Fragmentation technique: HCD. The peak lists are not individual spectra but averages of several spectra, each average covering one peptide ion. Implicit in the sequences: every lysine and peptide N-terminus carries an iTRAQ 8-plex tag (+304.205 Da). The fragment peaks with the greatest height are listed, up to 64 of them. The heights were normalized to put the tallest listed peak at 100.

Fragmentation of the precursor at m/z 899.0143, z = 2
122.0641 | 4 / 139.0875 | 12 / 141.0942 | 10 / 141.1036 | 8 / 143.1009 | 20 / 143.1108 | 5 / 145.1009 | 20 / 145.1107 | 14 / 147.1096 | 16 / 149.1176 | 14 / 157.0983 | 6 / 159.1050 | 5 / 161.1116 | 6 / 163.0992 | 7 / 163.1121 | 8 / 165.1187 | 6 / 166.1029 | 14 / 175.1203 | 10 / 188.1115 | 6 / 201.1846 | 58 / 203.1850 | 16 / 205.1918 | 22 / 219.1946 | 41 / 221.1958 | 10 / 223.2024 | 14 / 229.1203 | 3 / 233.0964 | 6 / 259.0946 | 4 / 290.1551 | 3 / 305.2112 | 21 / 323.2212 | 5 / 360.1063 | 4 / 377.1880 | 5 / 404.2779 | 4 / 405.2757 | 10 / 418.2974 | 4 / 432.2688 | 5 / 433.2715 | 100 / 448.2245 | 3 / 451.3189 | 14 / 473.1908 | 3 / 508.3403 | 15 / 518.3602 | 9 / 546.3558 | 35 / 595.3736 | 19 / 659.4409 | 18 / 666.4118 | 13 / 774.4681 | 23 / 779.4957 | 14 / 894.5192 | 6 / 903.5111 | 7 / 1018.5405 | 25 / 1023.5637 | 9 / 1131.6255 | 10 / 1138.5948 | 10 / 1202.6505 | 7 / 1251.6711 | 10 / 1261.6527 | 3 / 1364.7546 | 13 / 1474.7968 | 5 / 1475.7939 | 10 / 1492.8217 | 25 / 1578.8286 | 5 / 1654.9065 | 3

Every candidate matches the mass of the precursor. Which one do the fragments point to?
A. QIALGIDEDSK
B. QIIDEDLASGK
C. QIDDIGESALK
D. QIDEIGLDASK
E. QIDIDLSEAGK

The peptide is QIIDEDLASGK (B). Tally of matched b and y ions: 5 for A, 18 for B, 5 for C, 7 for D and 8 for E.

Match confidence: 99%
Interpreted peaks: internal ID (229.1203), intact tag (305.2112), internal DED (360.1063), a1 (405.2757), b1 (433.2715), y1 (451.3189), internal IDED (473.1908), y2 (508.3403), a2 (518.3602), b2 (546.3558), y3 (595.3736), b3 (659.4409), y4 (666.4118), b4 (774.4681), y5 (779.4957), y6 (894.5192), b5 (903.5111), b6 (1018.5405), y7 (1023.5637), b7 (1131.6255), y8 (1138.5948), b8 (1202.6505), y9 (1251.6711), y10 (1364.7546)